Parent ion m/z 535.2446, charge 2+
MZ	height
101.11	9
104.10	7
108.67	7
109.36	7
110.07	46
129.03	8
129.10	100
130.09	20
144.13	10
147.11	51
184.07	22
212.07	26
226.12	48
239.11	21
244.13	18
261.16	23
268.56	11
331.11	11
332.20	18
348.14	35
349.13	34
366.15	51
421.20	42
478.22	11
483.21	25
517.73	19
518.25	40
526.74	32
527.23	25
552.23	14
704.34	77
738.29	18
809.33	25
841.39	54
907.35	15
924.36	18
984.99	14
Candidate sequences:
- NNHWGEANK (prob. 99%)
Modified residues: none | Chemical formula: C45H64N16O15 | Calculated monoisotopic mass: 1068.4737 Da | Backbone bonds with an ion: 7 of 8 | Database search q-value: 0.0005 | Order taken from the database: G5-E6
Interpreted peaks: 147.11 [y1]; 261.16 [y2]; 332.20 [y3]; 518.25 [y5]; 704.34 [y6]; 841.39 [y7]; 421.20 [y7++]; 478.22 [y8++]; 366.15 [b3]; 552.23 [b4]; 738.29 [b6]; 809.33 [b7]; 129.10 [y1-H2O]; 130.09 [y1-NH3]; 244.13 [y2-NH3]; 212.07 [b2-NH3]; 348.14 [b3-H2O]; 349.13 [b3-NH3]; 526.74 [p-NH3++]; 101.11 [imm(K)]; 110.07 [imm(H)]

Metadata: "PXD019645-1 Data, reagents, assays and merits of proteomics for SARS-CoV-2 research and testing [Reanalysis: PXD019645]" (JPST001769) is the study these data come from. The data also served to build spectral libraries for DIA and PRM assays of SARS-CoV-2 proteins. The proteins were cleaved with trypsin. Instrument of acquisition: Orbitrap Fusion Lumos.